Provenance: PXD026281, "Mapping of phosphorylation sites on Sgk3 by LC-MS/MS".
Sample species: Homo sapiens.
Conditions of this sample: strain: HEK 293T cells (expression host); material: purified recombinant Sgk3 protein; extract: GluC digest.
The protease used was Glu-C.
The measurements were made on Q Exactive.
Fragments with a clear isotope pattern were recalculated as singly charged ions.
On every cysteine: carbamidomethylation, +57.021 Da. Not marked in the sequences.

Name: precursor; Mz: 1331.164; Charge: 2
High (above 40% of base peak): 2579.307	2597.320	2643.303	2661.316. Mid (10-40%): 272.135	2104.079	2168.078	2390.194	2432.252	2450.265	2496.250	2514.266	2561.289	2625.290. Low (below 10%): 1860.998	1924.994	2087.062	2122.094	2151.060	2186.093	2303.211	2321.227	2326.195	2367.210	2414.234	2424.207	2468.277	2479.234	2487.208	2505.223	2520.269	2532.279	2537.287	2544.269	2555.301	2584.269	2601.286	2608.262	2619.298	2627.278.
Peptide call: RDRRIYANM(ox)FKKFAEQDAKEE - tentative
Precursor neutral mass: 2660.313 Da
Annotated peaks:
y19 2390.19
y20 +D 2505.22
b2 +RD 272.14
b17 2186.09
b20 +AKE 2514.27
y19-CH4SO 2326.20
y20-H2O 2487.21
b15-H2O 1924.99
b17-CH4SO 2122.09
b17-H2O 2168.08
b19-CH4SO 2321.23
b19-H2O 2367.21
b20-CH4SO 2450.27
b20-H2O 2496.25
parent 2661.32